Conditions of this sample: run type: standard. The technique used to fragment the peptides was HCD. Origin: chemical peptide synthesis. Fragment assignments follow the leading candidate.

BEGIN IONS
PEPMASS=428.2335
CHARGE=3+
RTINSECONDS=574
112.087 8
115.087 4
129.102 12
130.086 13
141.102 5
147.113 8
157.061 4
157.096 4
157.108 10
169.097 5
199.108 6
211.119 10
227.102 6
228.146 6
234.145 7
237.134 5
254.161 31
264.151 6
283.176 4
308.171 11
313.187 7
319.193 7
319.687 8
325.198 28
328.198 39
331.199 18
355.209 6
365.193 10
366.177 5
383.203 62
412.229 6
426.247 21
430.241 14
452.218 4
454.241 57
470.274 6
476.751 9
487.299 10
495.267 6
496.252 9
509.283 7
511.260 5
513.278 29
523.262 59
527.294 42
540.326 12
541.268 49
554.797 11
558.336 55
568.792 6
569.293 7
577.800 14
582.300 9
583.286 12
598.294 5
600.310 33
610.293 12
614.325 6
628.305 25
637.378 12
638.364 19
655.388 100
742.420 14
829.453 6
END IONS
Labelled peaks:
147.113 → y1 +K
234.145 → y2 +S
331.199 → y3 +P
487.299 → y4 +R
558.336 → y5 +A
655.388 → y6 +P
328.198 → y6^2
742.420 → y7 +S
829.453 → y8 +S
254.161 → b2 +RP
383.203 → b3 +E
454.241 → b4 +A
541.268 → b5 +S
628.305 → b6 +S
476.751 → b9^2 +PAR
568.792 → b11^2 +PS
129.102 → y1-H2O
130.086 → y1-NH3
313.187 → y3-H2O
157.096 → y3-H2O^2
470.274 → y4-NH3
540.326 → y5-H2O
637.378 → y6-H2O
638.364 → y6-NH3
319.193 → y6-H2O^2
319.687 → y6-NH3^2
237.134 → b2-NH3
365.193 → b3-H2O
366.177 → b3-NH3
523.262 → b5-H2O
610.293 → b6-H2O
355.209 → a3
426.247 → a4
513.278 → a5
600.310 → a6
141.102 → int(PA-CO)
169.097 → int(PA)
199.108 → int(PE-CO)
227.102 → int(PE)
228.146 → int(AR)
325.198 → int(PAR)
412.229 → int(SPAR)
509.283 → int(PARPS)
112.087 → immonium R-NH3
569.293 → b11^2 isotope
Plausible peptides:
#1 RPEASSPARPSK (prob. 99%)
Modified residues: none; Formula: C53H91N19O18; Mass error: -0.2 ppm; Backbone bonds with an ion: 10 of 11; Measured neutral mass: 1281.679 Da; Stretches of unproven order: R1-P2